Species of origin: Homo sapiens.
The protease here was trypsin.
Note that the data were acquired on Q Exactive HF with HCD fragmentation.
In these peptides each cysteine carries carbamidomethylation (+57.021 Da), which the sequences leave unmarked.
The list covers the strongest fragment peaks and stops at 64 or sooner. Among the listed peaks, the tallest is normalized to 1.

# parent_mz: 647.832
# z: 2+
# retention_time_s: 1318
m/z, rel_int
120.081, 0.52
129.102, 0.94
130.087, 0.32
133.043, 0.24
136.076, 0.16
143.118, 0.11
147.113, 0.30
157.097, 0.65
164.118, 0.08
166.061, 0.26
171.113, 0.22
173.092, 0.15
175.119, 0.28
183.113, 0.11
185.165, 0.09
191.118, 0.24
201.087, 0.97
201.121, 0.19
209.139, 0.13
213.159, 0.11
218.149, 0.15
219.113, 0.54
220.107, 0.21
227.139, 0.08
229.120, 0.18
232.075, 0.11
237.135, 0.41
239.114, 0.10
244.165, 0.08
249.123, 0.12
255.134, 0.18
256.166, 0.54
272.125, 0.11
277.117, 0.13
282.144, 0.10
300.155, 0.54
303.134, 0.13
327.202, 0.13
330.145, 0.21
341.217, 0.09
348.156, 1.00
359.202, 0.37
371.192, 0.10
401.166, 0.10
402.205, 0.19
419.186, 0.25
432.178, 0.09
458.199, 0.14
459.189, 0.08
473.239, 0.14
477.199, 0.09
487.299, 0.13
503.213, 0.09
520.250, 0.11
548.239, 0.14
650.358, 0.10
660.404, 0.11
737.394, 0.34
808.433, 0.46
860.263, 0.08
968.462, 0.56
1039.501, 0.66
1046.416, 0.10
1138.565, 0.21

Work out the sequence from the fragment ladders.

From precursor m/z 647.832 and charge 2+, the neutral mass comes to 1293.649 Da.

The y ladder begins at 19.018 (water plus a proton) and is read from the C-terminus:
y1 175.119: +156.101 = R
y3 359.202: +184.083 = a gap that could be P + S
y4 487.299: +128.097 = K
y5 650.358: +163.059 = Y
y6 737.394: +87.036 = S
y7 808.433: +71.039 = A
y8 968.462: +160.029 = C(+57.02)
y9 1039.501: +71.039 = A
y10 1138.565: +99.064 = V
From the last y ion to the whole peptide (MH+): 156.09 = a gap that could be R, or G + V

b ions: N-terminus first, starting mass one proton (1.007):
b 157.097: +156.090 = a gap that could be R, or G + V
b 256.166: +99.069 = V
b 327.202: +71.036 = A

Together the steps give [gap 156.090]VACASYK[gap 184.083]R, with each open stretch written as its mass.

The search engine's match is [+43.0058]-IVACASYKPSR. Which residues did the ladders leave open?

156.090 Da is [+43.0058]-I, whose residues add up to 156.090.
184.083 Da is PS, whose residues add up to 184.085.
Its calculated mass is 1293.650 Da, and the precursor gives 1293.649.

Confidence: 0.85
Annotated peaks: 175.119: y1 +R, 359.202: y3 +PS, 487.299: y4 +K, 650.358: y5 +Y, 737.394: y6 +S, 808.433: y7 +A, 968.462: y8 +C, 1039.501: y9 +A, 520.250: y9++, 1138.565: y10 +V, 157.097: b1 +[+43.0058]-I, 256.166: b2 +V, 327.202: b3 +A, 129.102: a1, 133.043: immonium C(cam), 136.076: immonium Y